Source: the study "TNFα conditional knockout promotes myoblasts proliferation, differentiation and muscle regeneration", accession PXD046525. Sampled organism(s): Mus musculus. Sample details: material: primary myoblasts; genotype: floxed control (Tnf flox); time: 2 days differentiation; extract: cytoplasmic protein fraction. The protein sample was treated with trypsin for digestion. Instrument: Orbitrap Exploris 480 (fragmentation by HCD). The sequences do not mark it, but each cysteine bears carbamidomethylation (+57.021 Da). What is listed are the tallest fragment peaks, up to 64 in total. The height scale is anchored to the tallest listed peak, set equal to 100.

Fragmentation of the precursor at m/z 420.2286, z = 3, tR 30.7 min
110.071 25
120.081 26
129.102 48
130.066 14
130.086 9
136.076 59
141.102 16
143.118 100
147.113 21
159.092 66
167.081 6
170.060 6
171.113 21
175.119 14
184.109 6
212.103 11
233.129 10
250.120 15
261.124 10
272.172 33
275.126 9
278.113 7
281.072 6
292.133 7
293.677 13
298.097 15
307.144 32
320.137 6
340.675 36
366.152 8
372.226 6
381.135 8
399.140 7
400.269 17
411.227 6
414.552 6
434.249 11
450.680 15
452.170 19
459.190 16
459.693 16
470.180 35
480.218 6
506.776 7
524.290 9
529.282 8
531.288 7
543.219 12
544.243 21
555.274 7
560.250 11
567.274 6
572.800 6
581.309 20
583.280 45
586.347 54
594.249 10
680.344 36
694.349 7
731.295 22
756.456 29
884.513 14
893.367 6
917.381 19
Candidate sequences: {"PNYQGIWKPR": 0.99}
PTMs: none
Formula: C59H87N17O14
Monoisotopic mass: 1257.6618 Da
Intensity explained: 33%
Bond coverage: 9 of 9
From protein: Calnexin (Canx, P35564)
Residues: 392-401
Organism: Mus musculus
Specificity: one end was not made by the enzyme
Order not fixed by the main ion series: none
Identified fragments: imm(W) at 159.09 | imm(Y) at 136.08 | y4 at 586.35 | y2 at 272.17 | y6 at 756.46 | y9^2 at 581.31 | y3 at 400.27 | y7 at 884.51 | y1 at 175.12 | y4^2 at 293.68 | b5-17 at 543.22 | b2 at 212.10 | y7-17^2 at 434.25 | b5 at 560.25 | y8^2 at 524.29 | a2 at 184.11 | y9-17^2 at 572.80 | parent-17^3 at 414.55